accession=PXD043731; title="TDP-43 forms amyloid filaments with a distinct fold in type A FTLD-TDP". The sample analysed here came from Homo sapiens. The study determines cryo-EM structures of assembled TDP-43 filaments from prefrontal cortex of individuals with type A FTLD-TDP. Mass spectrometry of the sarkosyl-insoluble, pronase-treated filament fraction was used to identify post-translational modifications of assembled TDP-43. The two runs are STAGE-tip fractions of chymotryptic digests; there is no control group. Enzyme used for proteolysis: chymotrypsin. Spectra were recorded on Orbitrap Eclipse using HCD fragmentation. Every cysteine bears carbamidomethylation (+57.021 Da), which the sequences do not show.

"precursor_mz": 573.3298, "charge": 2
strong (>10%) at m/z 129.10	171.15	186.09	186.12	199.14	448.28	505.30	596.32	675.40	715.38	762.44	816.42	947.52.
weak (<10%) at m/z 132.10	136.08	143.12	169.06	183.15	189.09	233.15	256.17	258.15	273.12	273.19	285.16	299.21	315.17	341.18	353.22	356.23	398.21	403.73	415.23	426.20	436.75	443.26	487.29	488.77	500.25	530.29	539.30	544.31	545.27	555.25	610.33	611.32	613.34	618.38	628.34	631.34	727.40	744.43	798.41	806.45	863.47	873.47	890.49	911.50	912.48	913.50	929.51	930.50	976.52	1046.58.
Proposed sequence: VVGQSGLGKSTL - almost certain
Mods: none
Molecular formula: C49H88N14O17
Theoretical neutral mass: 1144.6452 Da
Mass error: -0.1 ppm
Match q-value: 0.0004
Observed mass: 1144.645 Da
Specificity: one end was not made by the enzyme
Ions assigned: a2 171.15; y10 947.52; b2 199.14; y8 762.44; y5 505.30; int(GK) 186.12; y7 675.40; int(GQ) 186.09; y4 448.28; y10-NH3 930.50; y11 1046.58; y10-H2O 929.51; int(VGQ) 285.16; y6 618.38; b3 256.17; int(GQS) 273.12; y8-H2O 744.43; y2 233.15; y1 132.10; int(SGLG) 315.17; int(GLGK) 356.23; y9-H2O^2 436.75; int(ST) 189.09; int(LGK) 299.21; y5-H2O 487.29; y9-NH3 873.47; y9 890.49; int(SGL) 258.15